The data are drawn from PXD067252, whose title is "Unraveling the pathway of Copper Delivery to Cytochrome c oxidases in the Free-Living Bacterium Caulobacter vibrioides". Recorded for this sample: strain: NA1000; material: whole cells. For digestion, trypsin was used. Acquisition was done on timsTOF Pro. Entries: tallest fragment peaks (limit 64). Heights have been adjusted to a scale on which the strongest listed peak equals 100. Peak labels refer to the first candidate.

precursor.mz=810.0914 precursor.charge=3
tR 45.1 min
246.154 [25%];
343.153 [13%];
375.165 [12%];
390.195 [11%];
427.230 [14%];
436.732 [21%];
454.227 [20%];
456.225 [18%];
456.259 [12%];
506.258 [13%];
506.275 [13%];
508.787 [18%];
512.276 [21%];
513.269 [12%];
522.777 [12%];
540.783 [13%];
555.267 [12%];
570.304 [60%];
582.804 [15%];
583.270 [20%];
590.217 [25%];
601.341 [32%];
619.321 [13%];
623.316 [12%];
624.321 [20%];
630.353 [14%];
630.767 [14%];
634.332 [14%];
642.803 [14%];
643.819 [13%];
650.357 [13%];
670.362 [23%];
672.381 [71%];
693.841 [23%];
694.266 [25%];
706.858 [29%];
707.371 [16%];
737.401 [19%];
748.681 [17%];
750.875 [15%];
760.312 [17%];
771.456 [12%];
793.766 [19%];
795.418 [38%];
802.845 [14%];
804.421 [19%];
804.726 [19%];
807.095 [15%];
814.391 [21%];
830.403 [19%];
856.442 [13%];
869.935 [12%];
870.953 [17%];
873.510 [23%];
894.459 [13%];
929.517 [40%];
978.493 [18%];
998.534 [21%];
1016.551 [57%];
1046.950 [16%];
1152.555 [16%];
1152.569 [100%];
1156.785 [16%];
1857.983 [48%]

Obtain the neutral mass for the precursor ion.
With 1.00728 as the proton mass, (m/z − 1.00728) × 3 = 2427.252 Da.

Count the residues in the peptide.
Length: 22 residues.

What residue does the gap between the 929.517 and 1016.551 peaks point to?
The step is 87.034; serine (S) has residue mass 87.032 and matches it.

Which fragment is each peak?
246.154 (y2); 601.341 (y5); 672.381 (y6); 771.456 (y7); 929.517 (y9); 1016.551 (y10); 508.787 (y10++); 570.304 (b5); 795.418 (b7); 512.276 (b9++); 1152.569 (b10); 706.858 (b12++); 978.493 (b18++); 456.259 (y4-NH3); 998.534 (y10-H2O); 624.321 (b11-H2O++); 869.935 (b16-H2O++); 804.421 (prec-NH3+++); 427.230 (internal-AQNI); 454.227 (internal-LPQD); 583.270 (internal-PQDIE)

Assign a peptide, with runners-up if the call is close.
{"HVGYLPQDIELFSGTVAQNIAR": "near certain"}